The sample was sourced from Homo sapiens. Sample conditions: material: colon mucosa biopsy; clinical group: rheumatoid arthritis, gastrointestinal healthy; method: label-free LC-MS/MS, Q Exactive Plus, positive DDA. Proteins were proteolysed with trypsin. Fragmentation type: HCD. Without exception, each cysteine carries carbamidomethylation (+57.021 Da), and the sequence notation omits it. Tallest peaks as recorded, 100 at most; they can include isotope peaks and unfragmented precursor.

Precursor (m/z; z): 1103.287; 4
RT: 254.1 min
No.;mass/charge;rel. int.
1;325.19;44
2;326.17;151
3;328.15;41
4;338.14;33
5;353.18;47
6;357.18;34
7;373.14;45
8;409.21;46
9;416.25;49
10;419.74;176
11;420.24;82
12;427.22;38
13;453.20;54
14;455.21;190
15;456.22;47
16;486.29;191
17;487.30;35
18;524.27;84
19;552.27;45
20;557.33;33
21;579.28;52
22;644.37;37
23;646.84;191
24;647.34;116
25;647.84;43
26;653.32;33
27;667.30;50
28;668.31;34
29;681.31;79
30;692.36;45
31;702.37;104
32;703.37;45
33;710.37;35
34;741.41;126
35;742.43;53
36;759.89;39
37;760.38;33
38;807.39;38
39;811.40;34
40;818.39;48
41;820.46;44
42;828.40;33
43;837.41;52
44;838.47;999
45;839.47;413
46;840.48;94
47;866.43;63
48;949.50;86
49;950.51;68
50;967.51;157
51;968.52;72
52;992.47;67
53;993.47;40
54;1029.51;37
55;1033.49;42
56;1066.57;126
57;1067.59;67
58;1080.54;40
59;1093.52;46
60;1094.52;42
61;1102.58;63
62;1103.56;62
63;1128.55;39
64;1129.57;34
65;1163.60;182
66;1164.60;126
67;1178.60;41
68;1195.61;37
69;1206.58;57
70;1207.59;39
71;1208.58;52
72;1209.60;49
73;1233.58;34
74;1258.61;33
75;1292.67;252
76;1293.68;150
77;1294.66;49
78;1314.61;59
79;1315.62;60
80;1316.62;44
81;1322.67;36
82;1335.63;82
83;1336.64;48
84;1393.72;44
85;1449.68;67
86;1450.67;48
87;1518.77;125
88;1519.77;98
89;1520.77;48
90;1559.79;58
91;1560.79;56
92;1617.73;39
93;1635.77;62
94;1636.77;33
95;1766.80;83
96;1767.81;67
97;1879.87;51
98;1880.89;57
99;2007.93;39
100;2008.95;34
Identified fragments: 486.29 y4, 557.33 y5, 644.37 y6, 741.41 y7, 838.47 y8, 419.74 y8²⁺, 967.51 y9, 1066.57 y10, 1195.61 y11, 1292.67 y12, 646.84 y12²⁺, 1518.77 y14, 759.89 y14²⁺, 1322.67 y24²⁺, 992.47 b8, 1093.52 b9, 1206.58 b10, 1335.63 b11, 1449.68 b12, 1635.77 b13, 818.39 b13²⁺, 1766.80 b14, 1879.87 b15, 2007.93 b16, 1233.58 b20²⁺, 820.46 y8-H2O, 949.50 y9-H2O, 1178.60 y11-NH3, 702.37 y13-H2O²⁺, 1617.73 b13-H2O, 326.17 int. EPV, 328.15 int. TPE, 353.18 int. PPSA, 357.18 int. LEN, 427.22 int. EPVT, 453.20 int. PEPE, 455.21 int. EEPV, 524.27 int. PVTPE, 552.27 int. PEPEV, 579.28 int. PPSAPE, 681.31 int. PEPEVE, 420.24 y8²⁺ iso1, 456.22 int. EEPV iso1, 487.30 y4 iso1, 647.34 y12²⁺ iso1, 647.84 y12²⁺ iso2, 760.38 y14²⁺ iso1, 839.47 y8 iso1, 840.48 y8 iso2, 950.51 y9-H2O iso1, 968.52 y9 iso1, 993.47 b8 iso1, 1094.52 b9 iso1, 1207.59 b10 iso1, 1208.58 b10 iso2, 1293.68 y12 iso1, 1336.64 b11 iso1, 1519.77 y14 iso1, 1520.77 y14 iso2, 1636.77 b13 iso1, 1767.81 b14 iso1, 2008.95 b16 iso1
Shortlist:
#1 YQGPRDFQTLENWMLQTLN[+0.9840]EEPVTPEPEVEPPSAPELK (confidence 80%)
#2 YQGPRDFQTLENWMLQ[+0.9840]TLNEEPVTPEPEVEPPSAPELK (confidence 15%)
#3 YQGPRDFQTLENWMLQTLNEEPVTPEPEVEPPSAPELK at M+1 (confidence 5%)
From protein: Thioredoxin domain-containing protein 5 (TXNDC5, Q8NBS9)
Taxon: Homo sapiens